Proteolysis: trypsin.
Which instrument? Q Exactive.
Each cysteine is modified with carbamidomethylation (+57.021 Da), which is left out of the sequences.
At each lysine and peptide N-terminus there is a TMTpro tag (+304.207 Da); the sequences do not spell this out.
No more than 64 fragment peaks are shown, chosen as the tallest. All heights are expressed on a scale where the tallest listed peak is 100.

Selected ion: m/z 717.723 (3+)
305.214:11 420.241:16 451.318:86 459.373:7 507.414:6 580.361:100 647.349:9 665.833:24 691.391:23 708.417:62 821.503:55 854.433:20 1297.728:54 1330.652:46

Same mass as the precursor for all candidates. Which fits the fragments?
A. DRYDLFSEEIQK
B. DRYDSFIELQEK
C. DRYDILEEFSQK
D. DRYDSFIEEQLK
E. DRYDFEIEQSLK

B, sequence DRYDSFIELQEK. Ion types: b and y; matched: 7 for A, 9 for B, 4 for C, 7 for D and 4 for E.

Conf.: 0.99
Peak identities:
305.214  cleaved tag
420.241  b1
451.318  y1
580.361  y2
665.833  b8^2
691.391  y3-17
708.417  y3
821.503  y4
854.433  b4
1297.728  y8
1330.652  b8